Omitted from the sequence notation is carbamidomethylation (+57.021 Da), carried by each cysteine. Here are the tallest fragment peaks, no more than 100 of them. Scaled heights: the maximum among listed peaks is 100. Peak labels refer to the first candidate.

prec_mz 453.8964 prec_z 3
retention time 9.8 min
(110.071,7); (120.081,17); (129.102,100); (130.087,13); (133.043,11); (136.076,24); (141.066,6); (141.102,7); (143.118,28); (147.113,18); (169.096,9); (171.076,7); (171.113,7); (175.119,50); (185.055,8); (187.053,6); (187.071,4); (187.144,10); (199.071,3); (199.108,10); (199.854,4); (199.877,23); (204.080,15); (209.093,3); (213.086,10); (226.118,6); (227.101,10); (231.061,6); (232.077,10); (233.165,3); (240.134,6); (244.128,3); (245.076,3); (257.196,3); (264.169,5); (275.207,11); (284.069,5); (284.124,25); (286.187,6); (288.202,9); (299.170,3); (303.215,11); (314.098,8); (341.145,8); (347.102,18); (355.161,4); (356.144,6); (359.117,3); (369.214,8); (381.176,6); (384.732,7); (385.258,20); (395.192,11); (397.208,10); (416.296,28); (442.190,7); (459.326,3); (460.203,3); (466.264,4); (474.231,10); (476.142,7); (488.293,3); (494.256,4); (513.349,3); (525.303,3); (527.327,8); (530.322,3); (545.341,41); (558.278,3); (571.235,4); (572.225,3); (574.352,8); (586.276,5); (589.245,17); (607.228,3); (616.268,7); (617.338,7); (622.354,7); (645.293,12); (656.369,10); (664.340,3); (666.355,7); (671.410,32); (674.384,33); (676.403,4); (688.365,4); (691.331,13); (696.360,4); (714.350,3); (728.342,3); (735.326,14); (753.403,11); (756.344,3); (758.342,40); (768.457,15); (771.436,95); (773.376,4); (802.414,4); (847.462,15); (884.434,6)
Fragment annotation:
171.076	b3-H2O^2
175.119	y1
226.118	b2-H2O
227.101	b2-NH3
244.128	b2
264.169	y4-H2O^2
286.187	y2-NH3
303.215	y2
341.145	b3-H2O
356.144	internal EPE
416.296	y3
442.190	b4-H2O
460.203	b4
527.327	y4-H2O
545.341	y4
571.235	b5-H2O
572.225	b5-NH3
589.245	b5
656.369	y5-H2O
674.384	y5
771.436	y6
Assignment: KDDTEPEEIKR
P(correct): 99%
Mods: none; Chemical formula: C56H94N16O23; Monoisotopic mass: 1358.6678 Da; Explained intensity: 31%; Bond coverage: 8 of 10; From protein: Heat shock protein cognate 5 (408605, A0A7M6ULL9); Taxon: Apis mellifera; Measured neutral mass: 1358.667 Da
Apparently also in the isolation window: CADENPPDALKK/3 at m/z 453.22, with y1 147.113, b2 232.077, y2 275.207, b3 347.102, y4 459.326, b4 476.142, y5 574.352, y6 671.410, y7 768.457

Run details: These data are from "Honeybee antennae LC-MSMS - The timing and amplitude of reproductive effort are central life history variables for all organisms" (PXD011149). Derived from Apis mellifera. The sample was digested using trypsin. Instrument of acquisition: Q Exactive.